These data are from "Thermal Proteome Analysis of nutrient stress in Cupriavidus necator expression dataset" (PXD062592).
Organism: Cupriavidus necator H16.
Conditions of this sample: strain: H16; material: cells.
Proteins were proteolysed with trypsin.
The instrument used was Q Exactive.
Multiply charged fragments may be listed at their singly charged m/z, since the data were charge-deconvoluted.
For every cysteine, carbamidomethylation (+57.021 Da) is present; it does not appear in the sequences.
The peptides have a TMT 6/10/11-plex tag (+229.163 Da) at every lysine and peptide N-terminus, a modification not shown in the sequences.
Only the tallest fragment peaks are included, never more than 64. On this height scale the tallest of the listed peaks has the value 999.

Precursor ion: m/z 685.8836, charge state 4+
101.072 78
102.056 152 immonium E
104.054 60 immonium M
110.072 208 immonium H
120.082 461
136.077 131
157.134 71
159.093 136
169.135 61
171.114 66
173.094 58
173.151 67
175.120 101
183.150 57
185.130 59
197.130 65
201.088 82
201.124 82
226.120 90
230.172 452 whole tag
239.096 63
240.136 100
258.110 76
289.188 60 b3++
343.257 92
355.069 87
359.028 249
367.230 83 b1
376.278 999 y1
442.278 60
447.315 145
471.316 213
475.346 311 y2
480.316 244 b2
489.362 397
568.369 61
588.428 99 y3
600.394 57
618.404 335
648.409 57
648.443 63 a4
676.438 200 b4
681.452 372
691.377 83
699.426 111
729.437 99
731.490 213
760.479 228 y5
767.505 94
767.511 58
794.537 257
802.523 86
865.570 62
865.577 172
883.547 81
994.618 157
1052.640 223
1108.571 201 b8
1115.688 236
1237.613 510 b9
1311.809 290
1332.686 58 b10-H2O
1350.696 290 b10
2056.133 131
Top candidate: HLPVMEGDELIGM[+15.9949]LSIGDLVK, high, 99%
Mods: oxidation on M13 | Formula: C116[13C]8H208N26[15N]2O36S2 | Species: Cupriavidus necator | Precursor neutral mass: 2739.505 Da | Order taken from the database: M5-D8, I11-I16, G17-D18